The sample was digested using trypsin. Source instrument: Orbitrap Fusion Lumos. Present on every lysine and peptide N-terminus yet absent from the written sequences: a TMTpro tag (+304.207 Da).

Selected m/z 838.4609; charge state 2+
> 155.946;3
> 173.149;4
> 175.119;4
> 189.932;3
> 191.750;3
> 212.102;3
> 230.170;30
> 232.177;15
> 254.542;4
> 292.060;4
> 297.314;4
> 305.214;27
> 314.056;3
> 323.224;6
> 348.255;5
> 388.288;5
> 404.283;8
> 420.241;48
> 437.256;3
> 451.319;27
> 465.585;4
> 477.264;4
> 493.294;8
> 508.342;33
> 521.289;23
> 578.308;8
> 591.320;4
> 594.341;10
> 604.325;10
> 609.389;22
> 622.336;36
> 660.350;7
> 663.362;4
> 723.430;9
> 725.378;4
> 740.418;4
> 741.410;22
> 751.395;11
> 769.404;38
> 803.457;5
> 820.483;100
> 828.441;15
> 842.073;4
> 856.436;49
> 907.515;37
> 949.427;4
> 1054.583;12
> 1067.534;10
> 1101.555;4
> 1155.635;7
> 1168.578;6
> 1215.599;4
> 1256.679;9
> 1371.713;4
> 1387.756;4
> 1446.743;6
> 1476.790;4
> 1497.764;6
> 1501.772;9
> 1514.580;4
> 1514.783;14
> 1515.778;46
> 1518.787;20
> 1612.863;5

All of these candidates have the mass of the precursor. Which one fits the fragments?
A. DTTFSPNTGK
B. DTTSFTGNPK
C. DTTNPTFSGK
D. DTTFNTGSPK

Candidate A, DTTFSPNTGK.

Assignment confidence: 0.99
Fragment matches: 451.319 [y1], 508.342 [y2], 609.389 [y3], 723.430 [y4], 820.483 [y5], 907.515 [y6], 1054.583 [y7], 1155.635 [y8], 1256.679 [y9], 420.241 [b1], 521.289 [b2], 622.336 [b3], 769.404 [b4], 856.436 [b5], 1067.534 [b7], 1168.578 [b8], 803.457 [y5-NH3], 604.325 [b3-H2O], 751.395 [b4-H2O], 493.294 [a2], 594.341 [a3], 741.410 [a4], 828.441 [a5], 212.102 [int(PN)], 305.214 [whole tag]